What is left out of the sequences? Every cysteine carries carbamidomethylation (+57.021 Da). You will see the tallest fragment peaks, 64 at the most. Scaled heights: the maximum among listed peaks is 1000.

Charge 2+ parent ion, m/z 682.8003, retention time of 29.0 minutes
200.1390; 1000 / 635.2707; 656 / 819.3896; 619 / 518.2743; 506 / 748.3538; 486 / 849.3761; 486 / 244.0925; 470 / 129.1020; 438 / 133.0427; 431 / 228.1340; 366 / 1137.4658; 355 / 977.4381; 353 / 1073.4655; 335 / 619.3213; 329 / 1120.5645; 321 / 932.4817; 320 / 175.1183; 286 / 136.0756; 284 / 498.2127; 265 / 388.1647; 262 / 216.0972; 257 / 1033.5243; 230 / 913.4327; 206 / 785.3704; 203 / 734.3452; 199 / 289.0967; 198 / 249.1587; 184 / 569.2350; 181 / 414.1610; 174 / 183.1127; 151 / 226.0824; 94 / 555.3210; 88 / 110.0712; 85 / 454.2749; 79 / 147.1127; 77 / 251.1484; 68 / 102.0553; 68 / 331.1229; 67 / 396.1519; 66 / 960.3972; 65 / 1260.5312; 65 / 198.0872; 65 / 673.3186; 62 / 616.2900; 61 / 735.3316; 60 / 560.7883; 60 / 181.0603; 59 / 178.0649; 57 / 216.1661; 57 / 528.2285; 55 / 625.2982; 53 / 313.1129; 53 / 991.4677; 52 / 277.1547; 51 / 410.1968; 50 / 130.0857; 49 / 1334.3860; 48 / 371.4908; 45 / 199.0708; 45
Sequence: NLCQDDTPM(+15.99)VR [near certain, 99%]
PTMs: oxidation on M9
Chemical formula: C53H89N17O21S2
Calculated mass: 1363.5860 Da
Precursor mass error: +0.0 ppm
Bond coverage: 7 of 10
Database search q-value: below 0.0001
Protein match: Protein phosphatase PP2A regulatory subunit A (100117468, A0A7M7T7M8)
Protein's organism: Nasonia vitripennis
Neutral mass: 1363.586 Da
Residues the ladder does not order: N1-L2, P8-V10
Ions assigned:
mz,ion
133.04,immonium C(cam)
175.12,y1
200.14,a2
228.13,b2
388.16,b3
454.27,y4-CH4SO
498.21,b4-H2O
518.27,y4
555.32,y5-CH4SO
569.24,y9++
619.32,y5
734.35,y6
849.38,y7
913.43,y8-CH4SO
977.44,y8
1073.47,y9-CH4SO
1137.47,y9
Likely also present: NESTLAIHCYR/2 at m/z 682.33, with b2 244.09, b3 331.12, b6 616.29, y4 635.27, y5 748.35, y6 819.39, y7 932.48, y8 1033.52

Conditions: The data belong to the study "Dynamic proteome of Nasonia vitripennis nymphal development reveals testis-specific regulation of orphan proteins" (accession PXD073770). The sample material stems from Nasonia vitripennis. Enzyme: trypsin. Run on Q Exactive HF.